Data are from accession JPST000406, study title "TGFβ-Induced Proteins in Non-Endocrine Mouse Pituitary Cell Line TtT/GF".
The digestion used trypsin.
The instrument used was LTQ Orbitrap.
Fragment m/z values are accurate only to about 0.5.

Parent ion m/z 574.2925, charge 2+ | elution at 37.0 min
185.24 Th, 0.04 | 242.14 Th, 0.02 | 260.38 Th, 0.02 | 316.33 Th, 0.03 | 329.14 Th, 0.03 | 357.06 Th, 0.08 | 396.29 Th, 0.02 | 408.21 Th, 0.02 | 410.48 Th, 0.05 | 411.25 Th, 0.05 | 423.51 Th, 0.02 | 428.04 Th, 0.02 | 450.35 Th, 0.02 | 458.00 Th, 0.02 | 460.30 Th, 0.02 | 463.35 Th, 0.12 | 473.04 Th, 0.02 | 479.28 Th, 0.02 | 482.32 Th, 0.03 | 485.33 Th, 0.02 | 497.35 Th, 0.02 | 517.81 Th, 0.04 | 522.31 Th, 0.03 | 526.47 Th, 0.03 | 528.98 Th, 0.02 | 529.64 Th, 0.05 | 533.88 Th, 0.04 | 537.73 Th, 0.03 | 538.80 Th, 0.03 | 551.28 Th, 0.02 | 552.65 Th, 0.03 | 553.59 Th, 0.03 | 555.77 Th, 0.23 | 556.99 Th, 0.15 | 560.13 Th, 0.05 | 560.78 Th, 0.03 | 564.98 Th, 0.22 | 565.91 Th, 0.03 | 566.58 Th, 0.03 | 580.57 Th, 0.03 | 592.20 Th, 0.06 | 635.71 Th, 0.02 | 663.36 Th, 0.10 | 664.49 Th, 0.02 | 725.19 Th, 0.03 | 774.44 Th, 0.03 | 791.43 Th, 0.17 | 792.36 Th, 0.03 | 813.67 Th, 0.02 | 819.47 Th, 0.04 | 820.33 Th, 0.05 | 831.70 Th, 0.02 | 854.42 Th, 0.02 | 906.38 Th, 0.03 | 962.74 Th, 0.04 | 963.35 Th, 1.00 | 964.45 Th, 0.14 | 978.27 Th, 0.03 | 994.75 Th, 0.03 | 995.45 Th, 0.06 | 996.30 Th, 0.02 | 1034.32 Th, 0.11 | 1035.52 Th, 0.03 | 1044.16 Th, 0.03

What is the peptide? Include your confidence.
LAGDQAEFYK(+6) - 99%

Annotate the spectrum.
ion	m/z
b2	185.24
b3	242.14
y2	316.33
a4	329.14
b4	357.06
y3	463.35
b5	485.33
precursor-18^2+	564.98
y4	592.20
y5	663.36
y5 iso1	664.49
y6-17	774.44
y6	791.43
y6 iso1	792.36
y7	906.38
y8	963.35
y8 iso1	964.45
b9	995.45
b9 iso1	996.30
y9	1034.32
y9 iso1	1035.52